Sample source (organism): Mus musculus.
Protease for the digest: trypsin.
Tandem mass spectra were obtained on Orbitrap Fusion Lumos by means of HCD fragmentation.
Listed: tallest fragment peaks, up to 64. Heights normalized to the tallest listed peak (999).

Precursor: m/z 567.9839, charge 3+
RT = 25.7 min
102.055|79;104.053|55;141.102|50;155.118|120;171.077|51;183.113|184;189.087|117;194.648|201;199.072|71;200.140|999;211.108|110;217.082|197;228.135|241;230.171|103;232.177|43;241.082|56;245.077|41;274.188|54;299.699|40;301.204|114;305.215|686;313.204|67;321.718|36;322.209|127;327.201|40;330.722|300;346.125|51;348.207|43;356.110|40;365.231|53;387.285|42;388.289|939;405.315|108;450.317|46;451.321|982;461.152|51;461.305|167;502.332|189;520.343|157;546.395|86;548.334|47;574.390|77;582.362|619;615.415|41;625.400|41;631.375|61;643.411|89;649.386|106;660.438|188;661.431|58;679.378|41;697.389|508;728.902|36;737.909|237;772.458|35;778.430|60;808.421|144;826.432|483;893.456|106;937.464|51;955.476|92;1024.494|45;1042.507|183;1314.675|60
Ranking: {"NLK[+304.2071]SEEDMK[+304.2071]": 0.99}
Modified residues: a TMTpro tag on K3 and a TMTpro tag on K9
Formula: C60[13C]14H126N14[15N]4O24S
Calculated monoisotopic mass: 1700.9264 Da
Precursor error: +2.0 ppm
Share of listed intensity explained: 72%
Backbone bonds with an ion: 7 of 8
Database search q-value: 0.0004
Protein match: Myoglobin (Mb, P04247)
Position in protein: 49-57
Observed mass: 1700.930 Da
Order not shown by the fragments: N1-L2
Annotated peaks: 451.32 y1; 582.36 y2; 697.39 y3; 826.43 y4; 955.48 y5; 1042.51 y6; 737.91 y7^2; 228.14 b2; 660.44 b3; 330.72 b3^2; 679.38 y3-H2O; 808.42 y4-H2O; 937.46 y5-H2O; 1024.49 y6-H2O; 728.90 y7-H2O^2; 211.11 b2-NH3; 643.41 b3-NH3; 321.72 b3-H2O^2; 322.21 b3-NH3^2; 365.23 b4-H2O^2; 200.14 a2; 189.09 internal SE-CO; 199.07 internal SE-H2O; 217.08 internal SE; 245.08 internal ED; 346.13 internal SEE; 461.15 internal SEED; 502.33 internal K[+304.2071]S-H2O; 520.34 internal K[+304.2071]S; 546.40 internal LK[+304.2071]; 631.38 internal K[+304.2071]SE-H2O; 649.39 internal K[+304.2071]SE; 778.43 internal K[+304.2071]SEE; 102.06 imm E; 104.05 imm M; 305.22 intact tag